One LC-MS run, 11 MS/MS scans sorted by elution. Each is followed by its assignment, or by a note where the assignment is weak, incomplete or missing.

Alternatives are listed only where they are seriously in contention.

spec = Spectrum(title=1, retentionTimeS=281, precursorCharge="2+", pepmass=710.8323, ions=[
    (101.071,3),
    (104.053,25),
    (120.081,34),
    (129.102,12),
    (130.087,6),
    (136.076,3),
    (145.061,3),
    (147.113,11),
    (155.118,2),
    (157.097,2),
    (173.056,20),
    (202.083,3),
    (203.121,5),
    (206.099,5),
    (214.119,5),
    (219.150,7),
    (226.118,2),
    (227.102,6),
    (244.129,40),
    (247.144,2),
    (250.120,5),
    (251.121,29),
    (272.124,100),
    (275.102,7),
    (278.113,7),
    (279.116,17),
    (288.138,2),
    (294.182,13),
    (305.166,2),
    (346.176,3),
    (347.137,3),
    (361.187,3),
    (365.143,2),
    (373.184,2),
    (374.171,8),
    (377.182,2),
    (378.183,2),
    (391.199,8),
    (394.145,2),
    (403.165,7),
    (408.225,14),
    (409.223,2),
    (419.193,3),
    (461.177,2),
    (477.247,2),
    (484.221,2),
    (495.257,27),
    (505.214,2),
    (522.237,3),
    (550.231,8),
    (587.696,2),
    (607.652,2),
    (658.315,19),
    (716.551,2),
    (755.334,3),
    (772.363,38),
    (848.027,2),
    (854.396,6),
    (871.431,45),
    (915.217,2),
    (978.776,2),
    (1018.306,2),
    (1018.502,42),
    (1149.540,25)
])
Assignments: y1+ (147.113), y2+ (294.182), y3+ (408.225), y4+ (495.257), y5+ (658.315), y6+ (772.363), y7+ (871.431), y8+ (1018.502), y9+ (1149.540), b2+ (173.056), b3+ (272.124), b4+ (403.165), b5+ (550.231), y1-H2O+ (129.102), y1-NH3+ (130.087), y3-NH3+ (391.199), y4-H2O+ (477.247), y6-NH3+ (755.334), a2+ (145.061), a3+ (244.129), a5+ (522.237), int GV (157.097), int SN (202.083), int VN (214.119), int FV-CO (219.150), int FV (247.144), int NY-CO (250.120), int MF-CO (251.121), int NY (278.113), int MF (279.116), int GVM (288.138), int NYS-H2O (347.137), int FVN (361.187), int NYS (365.143), int VNY (377.182), int VMF (378.183), immonium M (104.053), immonium F (120.081), immonium Y (136.076)
Ranked matches:
1) DGVMFVNYSNFK [99%]
Mass error: +0.5 ppm
Intensity explained: 89%
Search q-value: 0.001
Measured neutral mass: 1419.650 Da
Residues the ladder does not order: D1-G2

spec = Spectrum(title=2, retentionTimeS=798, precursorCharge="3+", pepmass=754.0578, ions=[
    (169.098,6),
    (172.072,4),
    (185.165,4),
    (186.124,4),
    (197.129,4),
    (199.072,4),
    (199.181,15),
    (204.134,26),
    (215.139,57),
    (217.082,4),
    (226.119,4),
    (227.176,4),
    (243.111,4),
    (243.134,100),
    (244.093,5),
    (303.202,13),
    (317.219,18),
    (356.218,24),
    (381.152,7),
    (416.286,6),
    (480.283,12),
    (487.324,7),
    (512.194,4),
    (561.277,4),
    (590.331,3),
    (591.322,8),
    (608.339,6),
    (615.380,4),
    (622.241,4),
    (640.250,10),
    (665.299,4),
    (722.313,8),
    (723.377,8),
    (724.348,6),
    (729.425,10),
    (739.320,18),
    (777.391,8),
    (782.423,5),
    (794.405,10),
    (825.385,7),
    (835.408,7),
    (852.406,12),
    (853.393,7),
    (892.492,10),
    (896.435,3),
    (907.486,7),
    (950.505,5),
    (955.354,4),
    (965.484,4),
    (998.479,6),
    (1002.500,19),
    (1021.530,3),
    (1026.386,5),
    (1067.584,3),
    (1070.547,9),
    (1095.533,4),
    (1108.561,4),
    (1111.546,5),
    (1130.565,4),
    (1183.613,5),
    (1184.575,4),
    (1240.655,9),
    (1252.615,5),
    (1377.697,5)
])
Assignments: -
Ranked matches: not identified
Measured neutral mass: 2259.152 Da

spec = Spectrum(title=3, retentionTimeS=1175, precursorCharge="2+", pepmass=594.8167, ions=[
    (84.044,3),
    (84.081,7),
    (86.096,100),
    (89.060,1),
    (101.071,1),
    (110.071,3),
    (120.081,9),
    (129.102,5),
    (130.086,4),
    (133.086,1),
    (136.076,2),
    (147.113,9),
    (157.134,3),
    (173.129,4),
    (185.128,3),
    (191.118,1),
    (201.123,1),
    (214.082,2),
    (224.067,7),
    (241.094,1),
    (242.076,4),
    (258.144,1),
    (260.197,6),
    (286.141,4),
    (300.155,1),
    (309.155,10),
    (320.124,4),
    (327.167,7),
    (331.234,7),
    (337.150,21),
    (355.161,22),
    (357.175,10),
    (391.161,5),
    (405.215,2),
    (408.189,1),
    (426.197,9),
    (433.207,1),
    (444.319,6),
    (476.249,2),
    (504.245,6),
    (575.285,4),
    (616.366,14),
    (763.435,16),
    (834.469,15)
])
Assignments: y1+ (147.113), y2+ (260.197), y3+ (331.234), y4+ (444.319), y6+ (616.366), y7+ (763.435), y8+ (834.469), b3+ (242.076), b4+ (355.161), b5+ (426.197), y1-H2O+ (129.102), y1-NH3+ (130.086), b3-H2O+ (224.067), b4-H2O+ (337.150), b5-H2O+ (408.189), a3+ (214.082), a4+ (327.167), int IA-CO (157.134), int SI-CO (173.129), int IA (185.128), int SI (201.123), int GDI (286.141), int DIA (300.155), int FGD (320.124), int GDIA (357.175), int AFGD (391.161), int FGDI (433.207), immonium K-NH3 (84.081), immonium L/I (86.096), immonium F (120.081)
Ranked matches:
1) GN[-17.0265]SIAFGDIAIK [70%]
2) anything else [30%]
Measured neutral mass: 1187.619 Da

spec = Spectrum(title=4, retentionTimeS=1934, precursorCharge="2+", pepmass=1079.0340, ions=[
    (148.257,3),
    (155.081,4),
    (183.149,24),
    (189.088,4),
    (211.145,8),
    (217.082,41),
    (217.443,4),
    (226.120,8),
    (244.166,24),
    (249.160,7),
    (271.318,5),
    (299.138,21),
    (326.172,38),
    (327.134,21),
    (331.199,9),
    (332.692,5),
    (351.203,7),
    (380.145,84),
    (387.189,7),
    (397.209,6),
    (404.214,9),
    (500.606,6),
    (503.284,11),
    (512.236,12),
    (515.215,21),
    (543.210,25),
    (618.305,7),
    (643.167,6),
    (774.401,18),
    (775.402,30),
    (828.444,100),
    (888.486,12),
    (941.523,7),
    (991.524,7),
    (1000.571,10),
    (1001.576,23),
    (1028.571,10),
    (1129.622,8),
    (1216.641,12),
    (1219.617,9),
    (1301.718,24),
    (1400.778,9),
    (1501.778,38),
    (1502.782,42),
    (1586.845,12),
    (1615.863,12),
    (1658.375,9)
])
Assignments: y3+ (404.214), y4+ (503.284), y5+ (618.305), y7+ (828.444), y8+ (941.523), y9+ (1028.571), y10+ (1129.622), y11+ (1216.641), y14+ (1501.778), b2+ (217.082), b3+ (380.145), b4+ (543.210), y3-NH3+ (387.189), a2+ (189.088), a4+ (515.215), int LP-CO (183.149), int LP (211.145), int YY-CO (299.138), int PLD (326.172), int YY (327.134), y14+ M+1 (1502.782)
Ranked matches:
1) SEYYIN[+0.9840]GLSTSLPLDVQEK [90%]
Mass error: +0.4 ppm
Intensity explained: 66%
Measured neutral mass: 2156.053 Da
Residues the ladder does not order: S1-E2, N6-L8, P13-L14, Q17-K19

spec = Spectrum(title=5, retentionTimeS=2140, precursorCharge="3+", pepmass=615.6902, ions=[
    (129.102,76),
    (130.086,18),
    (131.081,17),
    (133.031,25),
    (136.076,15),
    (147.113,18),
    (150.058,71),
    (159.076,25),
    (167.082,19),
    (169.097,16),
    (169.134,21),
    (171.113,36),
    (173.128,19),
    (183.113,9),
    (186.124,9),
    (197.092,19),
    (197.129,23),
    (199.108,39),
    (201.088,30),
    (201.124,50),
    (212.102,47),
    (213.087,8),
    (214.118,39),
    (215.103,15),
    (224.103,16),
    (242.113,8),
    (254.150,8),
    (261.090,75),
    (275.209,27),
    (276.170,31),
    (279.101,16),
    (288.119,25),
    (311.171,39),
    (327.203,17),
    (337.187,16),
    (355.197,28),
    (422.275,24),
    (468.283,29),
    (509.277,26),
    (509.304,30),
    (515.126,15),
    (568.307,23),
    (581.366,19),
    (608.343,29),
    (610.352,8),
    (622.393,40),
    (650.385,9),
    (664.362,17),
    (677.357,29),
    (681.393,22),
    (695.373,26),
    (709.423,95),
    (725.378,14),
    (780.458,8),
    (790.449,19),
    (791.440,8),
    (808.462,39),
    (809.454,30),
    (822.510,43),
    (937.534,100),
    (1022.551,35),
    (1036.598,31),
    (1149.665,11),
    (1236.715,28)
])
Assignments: y1+ (147.113), y2+ (275.209), y3+ (422.275), y4+ (509.304), y5+ (622.393), y6+ (709.423), y7+ (822.510), y8+ (937.534), y9+ (1036.598), y11+ (1236.715), b2+ (197.129), b5+ (509.277), b6+ (608.343), b7+ (695.373), b8+ (808.462), b10+ (1022.551), y1-H2O+ (129.102), y1-NH3+ (130.086), y11-NH3++ (610.352), b7-H2O+ (677.357), b8-H2O+ (790.449), b8-NH3+ (791.440), a2+ (169.134), a8+ (780.458), int PT-CO (171.113), int SL-CO (173.128), int SL-H2O (183.113), int NV-CO (186.124), int PT (199.108), int SL (201.124), int PN (212.102), int NV (214.118), int VD (215.103), int FK (276.170), int PNV (311.171)
Ranked matches:
1) VPTPNVSLVDLSLSFKK isolated at M+1 [99%]
Intensity explained: 64%
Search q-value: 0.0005
Measured neutral mass: 1844.049 Da (M+1 peak)
Residues the ladder does not order: V1-P2, T3-N5

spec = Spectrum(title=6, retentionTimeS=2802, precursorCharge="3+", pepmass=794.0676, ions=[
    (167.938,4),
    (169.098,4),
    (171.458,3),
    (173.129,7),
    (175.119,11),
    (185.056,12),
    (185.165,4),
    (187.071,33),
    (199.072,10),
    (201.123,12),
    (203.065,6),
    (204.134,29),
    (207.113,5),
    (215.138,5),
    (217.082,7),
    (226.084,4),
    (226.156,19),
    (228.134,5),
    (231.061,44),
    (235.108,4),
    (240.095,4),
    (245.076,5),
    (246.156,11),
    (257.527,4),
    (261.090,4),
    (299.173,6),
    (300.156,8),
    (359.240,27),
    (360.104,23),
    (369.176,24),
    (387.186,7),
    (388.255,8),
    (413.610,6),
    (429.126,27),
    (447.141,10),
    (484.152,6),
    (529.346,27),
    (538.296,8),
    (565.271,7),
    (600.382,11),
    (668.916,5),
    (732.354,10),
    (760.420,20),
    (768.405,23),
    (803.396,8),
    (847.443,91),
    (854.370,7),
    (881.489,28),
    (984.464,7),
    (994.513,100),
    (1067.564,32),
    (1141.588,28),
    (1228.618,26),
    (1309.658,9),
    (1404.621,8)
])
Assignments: -
Ranked matches: not identified
Measured neutral mass: 2379.181 Da

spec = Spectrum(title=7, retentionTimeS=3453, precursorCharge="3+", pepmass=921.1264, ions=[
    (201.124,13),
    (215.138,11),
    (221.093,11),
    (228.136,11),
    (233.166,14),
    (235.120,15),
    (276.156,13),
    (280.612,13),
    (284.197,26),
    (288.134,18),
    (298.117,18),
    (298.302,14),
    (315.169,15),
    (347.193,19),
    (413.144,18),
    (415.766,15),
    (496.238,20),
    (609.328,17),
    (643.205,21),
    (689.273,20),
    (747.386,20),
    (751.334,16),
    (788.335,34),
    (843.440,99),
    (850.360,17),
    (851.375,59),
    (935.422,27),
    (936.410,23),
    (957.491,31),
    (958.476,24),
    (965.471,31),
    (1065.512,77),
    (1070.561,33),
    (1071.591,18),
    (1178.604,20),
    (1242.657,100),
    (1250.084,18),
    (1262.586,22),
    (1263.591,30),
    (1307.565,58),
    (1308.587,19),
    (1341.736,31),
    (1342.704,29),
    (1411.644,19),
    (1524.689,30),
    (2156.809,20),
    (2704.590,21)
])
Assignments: y2+ (276.156), y4+ (496.238), y5+ (609.328), y7+ (843.440), y8+ (957.491), y9+ (1070.561), y11+ (1242.657), y12+ (1341.736), b5+ (689.273), b6+ (788.335), b7+ (935.422), b11+ (1307.565), int IGI (284.197)
Ranked matches:
1) IC[+57.0215]HDYVFN[+0.9840]SIGIVTALNPHIGYEK [90%]
Mass error: -0.3 ppm
Intensity explained: 41%
Measured neutral mass: 2760.357 Da
Residues the ladder does not order: I1-Y5, N8-G11, T14-A15, P18-H19, G21-Y22, E23-K24

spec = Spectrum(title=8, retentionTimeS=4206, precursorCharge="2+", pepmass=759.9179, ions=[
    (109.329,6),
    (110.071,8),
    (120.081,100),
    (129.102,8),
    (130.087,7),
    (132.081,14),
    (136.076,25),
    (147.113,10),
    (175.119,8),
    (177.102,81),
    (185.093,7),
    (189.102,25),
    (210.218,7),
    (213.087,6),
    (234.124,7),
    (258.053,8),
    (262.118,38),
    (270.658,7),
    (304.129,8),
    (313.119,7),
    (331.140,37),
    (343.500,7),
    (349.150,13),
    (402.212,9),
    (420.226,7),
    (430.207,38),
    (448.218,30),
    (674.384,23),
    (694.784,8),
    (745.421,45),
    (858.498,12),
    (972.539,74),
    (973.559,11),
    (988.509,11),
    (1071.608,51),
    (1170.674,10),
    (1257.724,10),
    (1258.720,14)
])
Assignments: y1+ (175.119), y6+ (674.384), y7+ (745.421), y8+ (858.498), y9+ (972.539), y10+ (1071.608), y11+ (1170.674), y12+ (1257.724), b2+ (262.118), b3+ (349.150), b4+ (448.218), b3-H2O+ (331.140), b4-H2O+ (430.207), a1+ (177.102), a2+ (234.124), a4+ (420.226), immonium F (120.081), y12+ M+1 (1258.720)
Ranked matches:
1) [+57.0215]-FGSVVNIASIIGER [70%]
2) anything else [30%]
Measured neutral mass: 1517.821 Da

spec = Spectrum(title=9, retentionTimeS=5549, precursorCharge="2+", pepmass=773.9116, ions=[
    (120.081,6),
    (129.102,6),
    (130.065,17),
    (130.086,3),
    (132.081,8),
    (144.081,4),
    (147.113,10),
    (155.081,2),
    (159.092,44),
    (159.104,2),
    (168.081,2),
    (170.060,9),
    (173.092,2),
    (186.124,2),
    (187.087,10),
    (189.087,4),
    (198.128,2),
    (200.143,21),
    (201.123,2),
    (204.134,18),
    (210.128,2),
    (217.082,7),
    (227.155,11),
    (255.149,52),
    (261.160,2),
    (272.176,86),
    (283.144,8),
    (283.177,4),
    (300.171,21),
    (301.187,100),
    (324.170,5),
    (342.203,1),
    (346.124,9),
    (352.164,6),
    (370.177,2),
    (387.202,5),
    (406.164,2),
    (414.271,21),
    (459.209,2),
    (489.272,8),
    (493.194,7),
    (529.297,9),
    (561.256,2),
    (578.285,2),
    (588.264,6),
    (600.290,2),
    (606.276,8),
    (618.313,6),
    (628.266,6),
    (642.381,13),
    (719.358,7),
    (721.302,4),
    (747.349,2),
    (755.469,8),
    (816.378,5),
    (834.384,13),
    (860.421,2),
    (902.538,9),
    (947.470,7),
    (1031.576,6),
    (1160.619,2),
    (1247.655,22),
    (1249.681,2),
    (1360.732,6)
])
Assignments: -
Ranked matches: not identified
Measured neutral mass: 1545.809 Da

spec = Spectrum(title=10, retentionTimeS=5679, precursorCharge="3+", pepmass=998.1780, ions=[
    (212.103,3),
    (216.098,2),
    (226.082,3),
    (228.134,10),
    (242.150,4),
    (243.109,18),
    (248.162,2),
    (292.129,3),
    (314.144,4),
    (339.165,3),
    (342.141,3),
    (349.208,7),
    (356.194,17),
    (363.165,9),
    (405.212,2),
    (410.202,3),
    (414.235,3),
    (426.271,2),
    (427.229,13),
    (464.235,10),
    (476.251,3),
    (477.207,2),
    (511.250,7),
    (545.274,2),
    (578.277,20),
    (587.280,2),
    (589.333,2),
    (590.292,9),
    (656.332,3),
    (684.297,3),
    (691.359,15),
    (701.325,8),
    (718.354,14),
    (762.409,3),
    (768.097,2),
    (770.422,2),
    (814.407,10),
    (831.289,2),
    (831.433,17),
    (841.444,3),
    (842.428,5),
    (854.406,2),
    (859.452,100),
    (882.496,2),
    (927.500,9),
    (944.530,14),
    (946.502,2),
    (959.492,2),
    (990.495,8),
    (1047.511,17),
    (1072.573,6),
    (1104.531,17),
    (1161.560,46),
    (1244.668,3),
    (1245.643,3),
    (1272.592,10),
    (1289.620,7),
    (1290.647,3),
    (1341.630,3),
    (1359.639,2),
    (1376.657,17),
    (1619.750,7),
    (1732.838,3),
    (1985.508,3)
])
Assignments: y2+ (248.162), y3+ (349.208), y4+ (464.235), y5+ (578.277), y6+ (691.359), y7+ (762.409), y8+ (859.452), b2+ (228.134), b3+ (356.194), b4+ (427.229), b5+ (590.292), b6+ (718.354), b7+ (831.433), b8+ (944.530), b9+ (1072.573), b11+ (1244.668), y8-H2O+ (841.444), y8-NH3+ (842.428), b3-NH3+ (339.165), b4-NH3+ (410.202), b6-NH3+ (701.325), b7-NH3+ (814.407), b8-NH3+ (927.500), int QS (216.098), int QI (242.150), int NQ (243.109), int YQ (292.129), int NQA (314.144), int QAY (363.165), int YQI (405.212), int IQTA (414.235), int AYQI (476.251), int NQAY (477.207), int PALND (511.250)
Ranked matches:
1) LNQAYQIIQTALNQSQGGGM[+15.9949]PALNDTTK isolated at M+1 [80%]
2) LNQAYQIIQTALN[+0.9840]QSQGGGM[+15.9949]PALNDTTK [5%]
3) anything else [15%]
Measured neutral mass: 2991.512 Da (M+1 peak)

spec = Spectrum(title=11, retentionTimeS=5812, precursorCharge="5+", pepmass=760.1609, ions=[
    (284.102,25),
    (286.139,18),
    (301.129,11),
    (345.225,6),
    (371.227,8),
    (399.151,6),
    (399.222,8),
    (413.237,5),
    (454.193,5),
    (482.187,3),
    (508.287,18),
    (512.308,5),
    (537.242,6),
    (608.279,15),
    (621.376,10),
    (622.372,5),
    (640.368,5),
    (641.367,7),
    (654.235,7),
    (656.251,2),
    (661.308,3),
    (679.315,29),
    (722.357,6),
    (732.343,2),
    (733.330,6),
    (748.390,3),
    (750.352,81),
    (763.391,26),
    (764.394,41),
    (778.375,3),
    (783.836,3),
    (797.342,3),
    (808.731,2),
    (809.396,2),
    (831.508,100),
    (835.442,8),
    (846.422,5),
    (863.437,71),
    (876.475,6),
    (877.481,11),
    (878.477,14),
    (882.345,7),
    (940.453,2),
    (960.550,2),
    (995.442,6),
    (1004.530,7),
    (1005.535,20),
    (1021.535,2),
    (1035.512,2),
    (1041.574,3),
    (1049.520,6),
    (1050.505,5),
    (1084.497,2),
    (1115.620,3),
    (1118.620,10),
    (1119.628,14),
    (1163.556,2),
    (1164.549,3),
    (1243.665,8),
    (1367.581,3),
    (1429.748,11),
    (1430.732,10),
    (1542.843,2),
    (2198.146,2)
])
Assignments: b3+ (286.139), b5+ (537.242), b6+ (608.279), b7+ (679.315), b8+ (750.352), b9+ (863.437), b10+ (1049.520), b11+ (1163.556), b7-H2O+ (661.308), b8-H2O+ (732.343), b8-NH3+ (733.330), a8+ (722.357), a9+ (835.442), int PEGD (399.151)
Ranked matches:
1) DGLNHAAAIWNPEGDMGDVEIWEMAEPLLYLGRN [60%]
2) anything else [40%]
Measured neutral mass: 3795.768 Da

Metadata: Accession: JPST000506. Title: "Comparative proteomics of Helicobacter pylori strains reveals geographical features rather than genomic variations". Experimental condition: organism: Helicobacter pylori. The protein sample was treated with trypsin for digestion.